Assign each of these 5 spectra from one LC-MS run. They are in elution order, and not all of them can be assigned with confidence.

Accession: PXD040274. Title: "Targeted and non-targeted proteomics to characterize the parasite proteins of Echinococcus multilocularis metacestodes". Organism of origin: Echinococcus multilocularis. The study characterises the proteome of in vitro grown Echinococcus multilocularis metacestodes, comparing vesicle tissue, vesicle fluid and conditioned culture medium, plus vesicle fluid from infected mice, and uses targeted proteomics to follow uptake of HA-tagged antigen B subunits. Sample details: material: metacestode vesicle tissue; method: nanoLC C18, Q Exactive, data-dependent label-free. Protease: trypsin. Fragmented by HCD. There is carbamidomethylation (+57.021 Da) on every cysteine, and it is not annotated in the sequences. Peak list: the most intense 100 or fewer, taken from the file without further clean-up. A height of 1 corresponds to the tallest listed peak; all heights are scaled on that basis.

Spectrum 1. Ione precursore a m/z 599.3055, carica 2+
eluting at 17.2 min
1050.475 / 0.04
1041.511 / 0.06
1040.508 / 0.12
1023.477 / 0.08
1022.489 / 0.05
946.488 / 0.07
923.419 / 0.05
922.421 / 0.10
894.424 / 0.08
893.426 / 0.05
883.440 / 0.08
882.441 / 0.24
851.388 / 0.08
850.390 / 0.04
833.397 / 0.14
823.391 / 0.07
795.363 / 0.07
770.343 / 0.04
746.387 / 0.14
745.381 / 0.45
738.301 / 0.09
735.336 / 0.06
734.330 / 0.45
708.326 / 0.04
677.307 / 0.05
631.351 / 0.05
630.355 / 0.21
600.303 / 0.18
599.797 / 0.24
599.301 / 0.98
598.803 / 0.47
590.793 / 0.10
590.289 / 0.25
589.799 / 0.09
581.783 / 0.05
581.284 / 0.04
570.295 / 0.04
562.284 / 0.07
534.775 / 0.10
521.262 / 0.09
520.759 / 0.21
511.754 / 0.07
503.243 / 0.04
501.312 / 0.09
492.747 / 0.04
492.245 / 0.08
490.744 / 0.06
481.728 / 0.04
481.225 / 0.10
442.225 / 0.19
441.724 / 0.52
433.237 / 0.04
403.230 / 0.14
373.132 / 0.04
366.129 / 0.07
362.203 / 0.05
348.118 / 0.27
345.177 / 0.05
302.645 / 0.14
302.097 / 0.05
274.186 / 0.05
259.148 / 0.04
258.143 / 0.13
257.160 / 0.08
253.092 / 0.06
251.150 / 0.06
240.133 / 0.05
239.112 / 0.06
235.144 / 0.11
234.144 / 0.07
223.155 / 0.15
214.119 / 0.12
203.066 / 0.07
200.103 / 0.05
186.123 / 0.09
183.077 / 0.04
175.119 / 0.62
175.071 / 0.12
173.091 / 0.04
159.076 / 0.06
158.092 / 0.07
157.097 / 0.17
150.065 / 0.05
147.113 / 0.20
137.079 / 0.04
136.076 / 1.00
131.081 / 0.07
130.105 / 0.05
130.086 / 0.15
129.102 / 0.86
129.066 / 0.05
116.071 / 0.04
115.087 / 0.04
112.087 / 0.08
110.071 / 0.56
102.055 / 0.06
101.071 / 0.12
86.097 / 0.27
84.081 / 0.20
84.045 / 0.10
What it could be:
- GVGTHDENLVR selected as M+1: secure, 99%
Elemental formula: C49H81N17O18; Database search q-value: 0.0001; Organism: Echinococcus multilocularis
Marked peaks: 175.12 = y1 | 274.19 = y2 | 501.31 = y4 | 630.36 = y5 | 745.38 = y6 | 882.44 = y7 | 441.72 = y7^2+ | 492.25 = y8^2+ | 1040.51 = y9 | 520.76 = y9^2+ | 570.30 = y10^2+ | 157.10 = b2 | 214.12 = b3 | 1022.49 = b10 | 158.09 = y1-NH3 | 257.16 = y2-NH3 | 1023.48 = y9-NH3 | 129.10 = a2 | 186.12 = a3 | 589.80 = precursor-H2O^2+ | 590.29 = precursor-NH3^2+ | 598.80 = precursor^2+ | 131.08 = GT-CO internal | 159.08 = GT internal | 239.11 = TH internal | 240.13 = VGT-H2O internal | 253.09 = HD internal | 258.14 = VGT internal | 84.05 = E-H2O immonium | 86.10 = L/I immonium | 102.06 = E immonium | 110.07 = H immonium | 112.09 = R-NH3 immonium | 130.11 = a2 isotope | 259.15 = VGT internal isotope | 442.23 = y7^2+ isotope | 492.75 = y8^2+ isotope | 521.26 = y9^2+ isotope | 590.79 = precursor-NH3^2+ isotope | 599.30 = precursor^2+ isotope | 599.80 = precursor^2+ 2nd isotope | 600.30 = precursor^2+ 3rd isotope | 746.39 = y6 isotope | 883.44 = y7 isotope | 1041.51 = y9 isotope

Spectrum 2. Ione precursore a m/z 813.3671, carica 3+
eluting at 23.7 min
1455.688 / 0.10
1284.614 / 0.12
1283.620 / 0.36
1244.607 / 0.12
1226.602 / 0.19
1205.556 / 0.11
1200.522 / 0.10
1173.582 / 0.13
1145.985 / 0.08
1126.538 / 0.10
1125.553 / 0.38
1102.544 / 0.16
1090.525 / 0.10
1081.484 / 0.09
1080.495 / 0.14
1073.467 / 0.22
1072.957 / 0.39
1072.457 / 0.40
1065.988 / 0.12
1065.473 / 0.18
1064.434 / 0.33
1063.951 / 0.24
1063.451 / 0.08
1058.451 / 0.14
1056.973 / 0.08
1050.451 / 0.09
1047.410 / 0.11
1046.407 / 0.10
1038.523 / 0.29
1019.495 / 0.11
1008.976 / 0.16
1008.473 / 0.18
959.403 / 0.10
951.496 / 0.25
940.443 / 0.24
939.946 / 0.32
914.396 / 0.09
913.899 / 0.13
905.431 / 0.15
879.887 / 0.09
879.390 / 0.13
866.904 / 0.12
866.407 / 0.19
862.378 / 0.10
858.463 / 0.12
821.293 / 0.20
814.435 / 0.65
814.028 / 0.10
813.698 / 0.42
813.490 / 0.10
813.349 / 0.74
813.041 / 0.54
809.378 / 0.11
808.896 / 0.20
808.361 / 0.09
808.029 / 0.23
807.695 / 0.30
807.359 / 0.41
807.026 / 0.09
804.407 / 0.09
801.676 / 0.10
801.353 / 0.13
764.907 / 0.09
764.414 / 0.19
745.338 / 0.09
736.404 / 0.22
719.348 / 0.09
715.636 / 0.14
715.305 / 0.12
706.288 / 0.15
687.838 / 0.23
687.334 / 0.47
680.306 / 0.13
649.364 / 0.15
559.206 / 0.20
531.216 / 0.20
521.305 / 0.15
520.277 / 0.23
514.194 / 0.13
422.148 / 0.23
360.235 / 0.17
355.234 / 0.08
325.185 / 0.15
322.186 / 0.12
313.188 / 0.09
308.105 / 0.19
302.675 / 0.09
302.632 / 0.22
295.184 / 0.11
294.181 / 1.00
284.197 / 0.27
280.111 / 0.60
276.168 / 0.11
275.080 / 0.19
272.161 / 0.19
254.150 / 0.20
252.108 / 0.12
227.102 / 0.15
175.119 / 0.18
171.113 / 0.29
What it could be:
- CFNHFDKDHTGRLECPEFK selected as M+1: secure, 99%
Elemental formula: C106H153N31O32S2; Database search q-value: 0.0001; Organism: Echinococcus multilocularis
Marked peaks: 294.18 = y2 | 520.28 = y4 | 680.31 = y5 | 687.33 = y11^2+ | 808.90 = y13^2+ | 866.41 = y14^2+ | 939.95 = y15^2+ | 1008.47 = y16^2+ | 308.11 = b2 | 422.15 = b3 | 559.21 = b4 | 280.11 = b4^2+ | 821.29 = b6 | 1064.43 = b8 | 879.39 = b14^2+ | 959.40 = b15^2+ | 1072.46 = b17^2+ | 1145.99 = b18^2+ | 276.17 = y2-H2O | 1056.97 = y17-NH3^2+ | 1046.41 = b8-H2O | 1047.41 = b8-NH3 | 1063.45 = b17-H2O^2+ | 1063.95 = b17-NH3^2+ | 531.22 = a4 | 807.03 = precursor-H2O^3+ | 807.36 = precursor-NH3^3+ | 227.10 = PE internal | 252.11 = NH internal | 295.18 = y2 isotope | 687.84 = y11^2+ isotope | 807.70 = precursor-NH3^3+ isotope | 808.03 = precursor-NH3^3+ 2nd isotope | 808.36 = precursor-NH3^3+ 3rd isotope | 866.90 = y14^2+ isotope | 879.89 = b14^2+ isotope | 940.44 = y15^2+ isotope | 1008.98 = y16^2+ isotope | 1072.96 = b17^2+ isotope | 1073.47 = b17^2+ 2nd isotope

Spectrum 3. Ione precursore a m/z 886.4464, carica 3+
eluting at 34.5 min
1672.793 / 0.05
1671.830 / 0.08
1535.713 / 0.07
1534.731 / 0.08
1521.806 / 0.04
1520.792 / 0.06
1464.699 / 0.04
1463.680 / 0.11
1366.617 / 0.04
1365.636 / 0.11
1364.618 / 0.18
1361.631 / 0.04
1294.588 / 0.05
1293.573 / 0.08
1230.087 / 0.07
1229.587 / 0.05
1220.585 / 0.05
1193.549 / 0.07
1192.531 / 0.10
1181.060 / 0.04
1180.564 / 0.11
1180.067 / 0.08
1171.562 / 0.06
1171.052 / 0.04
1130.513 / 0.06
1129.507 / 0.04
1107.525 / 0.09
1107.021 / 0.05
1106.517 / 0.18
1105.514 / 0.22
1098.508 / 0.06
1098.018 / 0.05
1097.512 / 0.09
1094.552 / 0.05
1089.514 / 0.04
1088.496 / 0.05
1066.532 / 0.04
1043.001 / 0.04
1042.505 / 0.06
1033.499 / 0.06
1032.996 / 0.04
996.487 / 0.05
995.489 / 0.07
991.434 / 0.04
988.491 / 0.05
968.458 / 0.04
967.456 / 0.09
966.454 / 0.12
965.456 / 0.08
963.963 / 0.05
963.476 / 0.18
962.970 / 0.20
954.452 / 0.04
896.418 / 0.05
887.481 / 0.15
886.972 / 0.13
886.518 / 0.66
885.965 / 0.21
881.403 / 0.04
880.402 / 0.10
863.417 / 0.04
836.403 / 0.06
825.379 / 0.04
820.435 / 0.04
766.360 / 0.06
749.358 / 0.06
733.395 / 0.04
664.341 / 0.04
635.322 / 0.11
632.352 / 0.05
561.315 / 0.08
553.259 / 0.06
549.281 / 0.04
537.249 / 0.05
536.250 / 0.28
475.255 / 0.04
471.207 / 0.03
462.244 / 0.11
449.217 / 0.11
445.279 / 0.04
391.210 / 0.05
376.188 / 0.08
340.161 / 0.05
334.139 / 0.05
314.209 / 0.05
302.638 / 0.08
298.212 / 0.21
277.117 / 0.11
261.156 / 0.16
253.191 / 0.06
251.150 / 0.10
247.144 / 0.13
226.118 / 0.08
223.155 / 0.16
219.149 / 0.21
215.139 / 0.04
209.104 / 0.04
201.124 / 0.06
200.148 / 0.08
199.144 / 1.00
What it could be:
- VVVFEGTPGVHAVATSPQNMVSGMNK selected as M+1: secure, 99%
Elemental formula: C115H186N32O36S2; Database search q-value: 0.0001; Organism: Echinococcus multilocularis
Marked peaks: 261.16 = y2 | 449.22 = y4 | 536.25 = y5 | 635.32 = y6 | 766.36 = y7 | 880.40 = y8 | 1105.51 = y10 | 553.26 = y10^2+ | 1192.53 = y11 | 1293.57 = y12 | 1364.62 = y13 | 1463.68 = y14 | 1534.73 = y15 | 836.40 = y16^2+ | 962.97 = y19^2+ | 1180.07 = y23^2+ | 1229.59 = y24^2+ | 199.14 = b2 | 298.21 = b3 | 445.28 = b4 | 991.43 = y9-NH3 | 1088.50 = y10-NH3 | 954.45 = y19-NH3^2+ | 1033.00 = y21-H2O^2+ | 1033.50 = y21-NH3^2+ | 1097.51 = y22-H2O^2+ | 1171.05 = y23-H2O^2+ | 1220.59 = y24-H2O^2+ | 209.10 = HA internal | 219.15 = VF-CO internal | 226.12 = PQ internal | 247.14 = VF internal | 277.12 = FE internal | 334.14 = FEG internal | 340.16 = PQN internal | 376.19 = VFE internal | 391.21 = PGVH internal | 462.24 = PGVHA internal | 475.26 = VVFE internal | 561.32 = PGVHAV internal | 200.15 = b2 isotope | 537.25 = y5 isotope | 881.40 = y8 isotope | 963.48 = y19^2+ isotope | 1098.02 = y22-H2O^2+ isotope | 1106.52 = y10 isotope | 1107.53 = y10 2nd isotope | 1171.56 = y23-H2O^2+ isotope | 1180.56 = y23^2+ isotope | 1181.06 = y23^2+ 2nd isotope | 1230.09 = y24^2+ isotope

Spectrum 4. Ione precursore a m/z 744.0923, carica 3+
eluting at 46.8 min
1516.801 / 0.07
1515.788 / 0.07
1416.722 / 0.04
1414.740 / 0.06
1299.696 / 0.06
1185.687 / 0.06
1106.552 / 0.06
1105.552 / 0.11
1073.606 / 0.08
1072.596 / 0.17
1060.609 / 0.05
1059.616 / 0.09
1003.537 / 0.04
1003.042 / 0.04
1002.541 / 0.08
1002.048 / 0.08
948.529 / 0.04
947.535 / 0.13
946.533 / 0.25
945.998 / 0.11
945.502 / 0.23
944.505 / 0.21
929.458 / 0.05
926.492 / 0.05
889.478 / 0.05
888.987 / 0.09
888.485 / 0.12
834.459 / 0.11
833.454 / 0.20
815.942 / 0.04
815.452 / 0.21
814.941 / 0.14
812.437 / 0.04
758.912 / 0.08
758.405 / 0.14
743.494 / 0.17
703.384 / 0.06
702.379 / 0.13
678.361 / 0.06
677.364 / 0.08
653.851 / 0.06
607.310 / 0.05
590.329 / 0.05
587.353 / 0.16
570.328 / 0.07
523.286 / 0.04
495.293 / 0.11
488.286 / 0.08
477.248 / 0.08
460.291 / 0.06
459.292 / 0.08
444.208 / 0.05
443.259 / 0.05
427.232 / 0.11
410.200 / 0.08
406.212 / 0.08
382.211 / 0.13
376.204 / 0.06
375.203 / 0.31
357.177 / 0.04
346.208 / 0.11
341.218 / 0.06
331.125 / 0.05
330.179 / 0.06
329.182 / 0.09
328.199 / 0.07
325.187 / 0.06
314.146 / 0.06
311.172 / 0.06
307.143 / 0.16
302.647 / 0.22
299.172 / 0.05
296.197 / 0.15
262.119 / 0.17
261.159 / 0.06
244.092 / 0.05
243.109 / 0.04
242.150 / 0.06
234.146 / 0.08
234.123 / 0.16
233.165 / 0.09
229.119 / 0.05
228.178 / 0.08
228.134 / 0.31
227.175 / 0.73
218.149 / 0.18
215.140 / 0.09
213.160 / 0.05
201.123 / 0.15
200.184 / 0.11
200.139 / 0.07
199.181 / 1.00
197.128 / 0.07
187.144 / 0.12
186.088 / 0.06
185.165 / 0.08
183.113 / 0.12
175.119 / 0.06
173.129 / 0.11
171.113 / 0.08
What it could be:
- ILINFITDNLKEIDQLQAK selected as M+1: secure, 99%
Elemental formula: C101H169N25O31; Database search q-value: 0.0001; Organism: Echinococcus multilocularis
Marked peaks: 218.15 = y2 | 346.21 = y3 | 459.29 = y4 | 587.35 = y5 | 702.38 = y6 | 815.45 = y7 | 944.51 = y8 | 1072.60 = y9 | 1185.69 = y10 | 1414.74 = y12 | 1515.79 = y13 | 758.41 = y13^2+ | 814.94 = y14^2+ | 888.49 = y15^2+ | 945.50 = y16^2+ | 1002.05 = y17^2+ | 227.18 = b2 | 200.14 = y2-H2O | 201.12 = y2-NH3 | 328.20 = y3-H2O | 329.18 = y3-NH3 | 570.33 = y5-NH3 | 926.49 = y8-H2O | 199.18 = a2 | 187.14 = IT-CO internal | 197.13 = IT-H2O internal | 215.14 = IT internal | 228.13 = IN internal | 229.12 = ID internal | 233.17 = FI-CO internal | 234.12 = NF-CO internal | 242.15 = QL internal | 244.09 = DQ internal | 261.16 = FI internal | 262.12 = NF internal | 331.13 = TDN internal | 341.22 = LIN internal | 357.18 = IDQ internal | 375.20 = INF internal | 444.21 = ITDN internal | 488.29 = LINF internal | 200.18 = a2 isotope | 228.18 = b2 isotope | 376.20 = INF internal isotope | 703.38 = y6 isotope | 758.91 = y13^2+ isotope | 888.99 = y15^2+ isotope | 946.00 = y16^2+ isotope | 1002.54 = y17^2+ isotope | 1003.04 = y17^2+ 2nd isotope | 1003.54 = y17^2+ 3rd isotope | 1073.61 = y9 isotope | 1516.80 = y13 isotope

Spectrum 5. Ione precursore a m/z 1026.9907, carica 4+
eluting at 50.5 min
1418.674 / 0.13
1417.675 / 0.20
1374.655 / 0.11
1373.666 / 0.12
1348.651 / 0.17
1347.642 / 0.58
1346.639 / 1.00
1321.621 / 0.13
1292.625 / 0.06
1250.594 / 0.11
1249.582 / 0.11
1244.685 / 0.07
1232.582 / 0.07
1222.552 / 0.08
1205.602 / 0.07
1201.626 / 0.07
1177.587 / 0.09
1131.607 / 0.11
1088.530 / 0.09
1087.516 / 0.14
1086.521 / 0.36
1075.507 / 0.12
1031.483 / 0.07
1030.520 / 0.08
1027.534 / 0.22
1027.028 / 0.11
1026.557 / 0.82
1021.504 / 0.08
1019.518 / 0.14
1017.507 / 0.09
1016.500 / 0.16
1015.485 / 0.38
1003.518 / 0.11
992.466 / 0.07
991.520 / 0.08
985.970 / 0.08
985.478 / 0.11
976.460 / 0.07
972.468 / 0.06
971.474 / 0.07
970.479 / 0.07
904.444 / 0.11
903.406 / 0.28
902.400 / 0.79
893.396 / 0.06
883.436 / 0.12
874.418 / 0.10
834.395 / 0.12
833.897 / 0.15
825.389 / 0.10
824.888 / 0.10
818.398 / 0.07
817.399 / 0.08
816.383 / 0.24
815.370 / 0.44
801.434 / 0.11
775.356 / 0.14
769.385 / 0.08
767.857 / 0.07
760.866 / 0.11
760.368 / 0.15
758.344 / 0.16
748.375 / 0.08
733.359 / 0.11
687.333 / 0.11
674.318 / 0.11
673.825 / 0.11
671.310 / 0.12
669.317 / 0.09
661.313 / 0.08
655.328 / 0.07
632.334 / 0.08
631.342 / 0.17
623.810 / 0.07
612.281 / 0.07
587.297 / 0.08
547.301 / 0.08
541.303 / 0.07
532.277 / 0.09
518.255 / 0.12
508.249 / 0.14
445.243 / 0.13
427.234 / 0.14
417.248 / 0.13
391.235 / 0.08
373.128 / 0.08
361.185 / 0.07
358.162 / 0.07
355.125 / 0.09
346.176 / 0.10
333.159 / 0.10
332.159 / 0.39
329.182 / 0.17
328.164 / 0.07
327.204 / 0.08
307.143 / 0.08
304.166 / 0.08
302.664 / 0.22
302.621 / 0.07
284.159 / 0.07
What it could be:
- FPTVPGHLAAGECVTEVFGVVEENFAPYAISGSYFEGR selected as M+1: favoured, 70%
- FPTVPGHLAAGECVTEVFGVVEEN(deam)FAPYAISGSYFEGR: outside chance, 25%
A deamidated peptide is hard to tell from a heavier isotope of the unmodified one.
Organism: Echinococcus multilocularis
Marked peaks for the leading candidate: 361.19 = y3 | 508.25 = y4 | 671.31 = y5 | 758.34 = y6 | 815.37 = y7 | 902.40 = y8 | 1015.49 = y9 | 1086.52 = y10 | 1249.58 = y11 | 1346.64 = y12 | 673.83 = y12^2+ | 1417.68 = y13 | 346.18 = b3 | 445.24 = b4 | 991.52 = b10 | 1177.59 = b12 | 669.32 = b13^2+ | 769.39 = b15^2+ | 833.90 = b16^2+ | 883.44 = b17^2+ | 985.48 = b19^2+ | 328.16 = b3-H2O | 427.23 = b4-H2O | 760.37 = b15-H2O^2+ | 824.89 = b16-H2O^2+ | 874.42 = b17-H2O^2+ | 976.46 = b19-H2O^2+ | 417.25 = a4 | 304.17 = VFG internal | 329.18 = AISG internal | 332.16 = APY internal | 358.16 = VEE internal | 532.28 = PYAIS internal | 547.30 = PGHLAA internal | 333.16 = APY internal isotope | 760.87 = b15-H2O^2+ isotope | 825.39 = b16-H2O^2+ isotope | 834.40 = b16^2+ isotope | 903.41 = y8 isotope | 1087.52 = y10 isotope | 1250.59 = y11 isotope | 1347.64 = y12 isotope | 1348.65 = y12 2nd isotope | 1418.67 = y13 isotope